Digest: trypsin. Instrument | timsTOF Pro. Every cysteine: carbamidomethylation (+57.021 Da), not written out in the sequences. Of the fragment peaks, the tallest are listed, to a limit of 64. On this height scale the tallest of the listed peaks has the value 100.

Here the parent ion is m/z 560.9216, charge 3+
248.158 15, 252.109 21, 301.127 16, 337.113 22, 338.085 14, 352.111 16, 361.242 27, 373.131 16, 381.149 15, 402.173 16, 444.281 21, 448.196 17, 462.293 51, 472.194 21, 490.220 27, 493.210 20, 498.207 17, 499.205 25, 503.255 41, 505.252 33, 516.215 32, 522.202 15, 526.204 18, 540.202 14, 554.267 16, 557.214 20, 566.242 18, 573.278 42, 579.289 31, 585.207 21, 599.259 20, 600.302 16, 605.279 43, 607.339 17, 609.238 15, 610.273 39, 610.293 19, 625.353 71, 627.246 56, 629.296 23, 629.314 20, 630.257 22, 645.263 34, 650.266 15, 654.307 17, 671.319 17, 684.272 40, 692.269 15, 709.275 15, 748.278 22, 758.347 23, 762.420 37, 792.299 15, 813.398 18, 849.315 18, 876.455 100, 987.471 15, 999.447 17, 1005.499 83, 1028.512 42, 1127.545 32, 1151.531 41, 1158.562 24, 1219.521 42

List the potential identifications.
EENVGM(ox)EGGHYTLTK - 0.99

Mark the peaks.
y2 = 248.16, y3 = 361.24, y4 = 462.29, y5 = 625.35, y6 = 762.42, y8 = 876.46, y9 = 1005.50, y9²⁺ = 503.26, y11²⁺ = 605.28, b3 = 373.13, b4 = 472.19, y4-H2O = 444.28, y5-H2O = 607.34, y9-H2O = 987.47, y11-CH4SO²⁺ = 573.28, GGH internal = 252.11, EGGH internal = 381.15, HYT internal = 402.17

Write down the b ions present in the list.
b3 and b4.

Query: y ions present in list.
y2, y3, y4, y5, y6, y8, y9 and y11.

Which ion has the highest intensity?
The peak at m/z 876.455 belongs to y8, i.e. the last 8 residues (GGHYTLTK), charge 1+.